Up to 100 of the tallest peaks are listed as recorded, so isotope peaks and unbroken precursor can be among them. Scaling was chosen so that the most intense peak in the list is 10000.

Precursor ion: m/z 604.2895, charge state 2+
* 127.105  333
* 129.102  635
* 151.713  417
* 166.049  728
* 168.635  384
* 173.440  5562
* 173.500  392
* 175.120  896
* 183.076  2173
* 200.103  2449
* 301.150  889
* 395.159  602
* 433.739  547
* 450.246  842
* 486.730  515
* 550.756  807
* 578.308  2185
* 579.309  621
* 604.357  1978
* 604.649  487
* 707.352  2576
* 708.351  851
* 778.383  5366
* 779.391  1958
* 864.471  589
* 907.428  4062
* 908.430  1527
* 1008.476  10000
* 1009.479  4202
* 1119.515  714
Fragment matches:
  175.120 y1 +R
  450.246 y3 +FQ
  578.308 y4 +Q
  707.352 y5 +E
  778.383 y6 +A
  907.428 y7 +E
  1008.476 y8 +T
  200.103 b2 +AQ
  301.150 b3 +T
  1119.515 y9-NH3
  183.076 b2-NH3
  579.309 y4+i
  708.351 y5+i
  779.391 y6+i
  908.430 y7+i
  1009.479 y8+i
Best candidate: AQTEAEQFQR, probability 0.99
Calculated mass: 1206.5629 Da
Bond coverage: 7 of 9
From protein: Coiled-coil domain containing 185 (Ccdc185, Q3V118)
Protein positions: 482-491
Order not fixed by the main ion series: A1-Q2, F8-Q9

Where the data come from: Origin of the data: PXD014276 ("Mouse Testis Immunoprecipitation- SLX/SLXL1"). The biological source of the sample is Mus musculus. The sample: material: testis lysate; treatment: SLX/SLXL1 antibody immunoprecipitation. The sample was digested using trypsin. The experiment used HCD for fragmentation.